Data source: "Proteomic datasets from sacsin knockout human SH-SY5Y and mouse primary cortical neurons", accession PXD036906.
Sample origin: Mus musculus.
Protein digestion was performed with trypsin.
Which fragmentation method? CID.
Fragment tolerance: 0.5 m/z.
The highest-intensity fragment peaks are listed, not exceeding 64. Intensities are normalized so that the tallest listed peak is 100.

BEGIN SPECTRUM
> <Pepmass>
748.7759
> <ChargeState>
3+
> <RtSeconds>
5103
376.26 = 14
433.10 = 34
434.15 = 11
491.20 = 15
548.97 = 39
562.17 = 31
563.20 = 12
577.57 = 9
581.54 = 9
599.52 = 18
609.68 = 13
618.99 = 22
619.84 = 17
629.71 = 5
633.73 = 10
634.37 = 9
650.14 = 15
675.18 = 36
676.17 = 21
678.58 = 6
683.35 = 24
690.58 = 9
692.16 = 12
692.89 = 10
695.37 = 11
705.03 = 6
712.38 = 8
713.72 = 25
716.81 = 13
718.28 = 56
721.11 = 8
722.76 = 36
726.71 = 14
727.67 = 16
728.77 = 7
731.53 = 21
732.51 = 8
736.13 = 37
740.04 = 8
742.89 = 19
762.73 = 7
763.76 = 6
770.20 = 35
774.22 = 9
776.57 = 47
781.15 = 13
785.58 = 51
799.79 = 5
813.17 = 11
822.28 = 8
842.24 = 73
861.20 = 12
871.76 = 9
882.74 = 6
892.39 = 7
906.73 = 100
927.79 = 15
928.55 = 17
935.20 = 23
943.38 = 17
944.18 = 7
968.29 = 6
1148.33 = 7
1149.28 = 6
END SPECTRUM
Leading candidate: (tmt)-RAQILVADTWSVLEGK(tmt) - very high, 99%
Mods: a TMT 6/10/11-plex tag on the N-terminus and a TMT 6/10/11-plex tag on K16; Calculated mass: 2243.3043 Da; Matched intensity: 53%; Protein: Queuosine 5'-phosphate N-glycosylase/hydrolase (QNG1, G3X8U3); Location: 206-221; Species: Mus musculus; Neutral mass: 2243.306 Da; Order not shown by the fragments: R1-A7
Explained peaks: {"376.26": "y1", "433.10": "y2", "434.15": "y2 iso1", "491.20": "b7^2", "548.97": "b8^2", "562.17": "y3", "563.20": "y3 iso1", "599.52": "b9^2", "675.18": "y4", "683.35": "b10-H2O^2", "692.16": "b10^2", "736.13": "b11^2", "742.89": "precursor-H2O^3", "774.22": "y5 or y12^2", "776.57": "b12-H2O^2", "785.58": "b12^2", "842.24": "b13^2", "861.20": "y6", "892.39": "b6-H2O", "906.73": "b14^2", "935.20": "b15^2", "1148.33": "y8"}